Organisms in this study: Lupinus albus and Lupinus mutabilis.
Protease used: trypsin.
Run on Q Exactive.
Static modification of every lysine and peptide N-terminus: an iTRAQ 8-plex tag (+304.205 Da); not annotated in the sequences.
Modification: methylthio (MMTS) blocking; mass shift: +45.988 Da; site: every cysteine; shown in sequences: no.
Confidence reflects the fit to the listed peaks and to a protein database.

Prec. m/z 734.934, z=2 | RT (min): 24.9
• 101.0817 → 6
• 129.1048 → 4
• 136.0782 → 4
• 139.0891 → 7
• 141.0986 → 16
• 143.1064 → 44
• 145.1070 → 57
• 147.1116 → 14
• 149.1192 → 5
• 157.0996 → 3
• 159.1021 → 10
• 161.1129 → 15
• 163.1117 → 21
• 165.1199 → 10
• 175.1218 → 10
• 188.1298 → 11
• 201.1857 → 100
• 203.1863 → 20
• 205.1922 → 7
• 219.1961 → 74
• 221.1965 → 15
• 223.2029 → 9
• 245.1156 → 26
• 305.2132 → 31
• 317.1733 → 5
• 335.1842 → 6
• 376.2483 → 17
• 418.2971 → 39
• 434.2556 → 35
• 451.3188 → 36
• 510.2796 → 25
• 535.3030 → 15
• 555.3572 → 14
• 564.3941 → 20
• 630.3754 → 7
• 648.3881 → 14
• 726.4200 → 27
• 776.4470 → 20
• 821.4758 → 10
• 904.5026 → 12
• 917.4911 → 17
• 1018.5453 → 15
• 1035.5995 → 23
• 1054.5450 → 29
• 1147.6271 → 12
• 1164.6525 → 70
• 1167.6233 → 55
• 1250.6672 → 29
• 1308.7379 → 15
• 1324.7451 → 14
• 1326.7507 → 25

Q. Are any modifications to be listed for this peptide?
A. No reportable modification.

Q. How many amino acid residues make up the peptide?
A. Residues: 7.

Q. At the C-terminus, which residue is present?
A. Lysine [K].

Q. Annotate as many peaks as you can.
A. y1 +K at 451.32; y4 +QQN at 821.48; y6 +TL at 1035.60; b1 +E at 434.26; b2 +T at 535.30; b3 +L at 648.39; b4 +Q at 776.45; b5 +Q at 904.50; b6 +N at 1018.55; b3-H2O at 630.38; precursor-NH3²⁺ at 726.42; cleaved tag at 305.21

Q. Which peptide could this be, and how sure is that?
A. {"ETLQQNK": 0.99}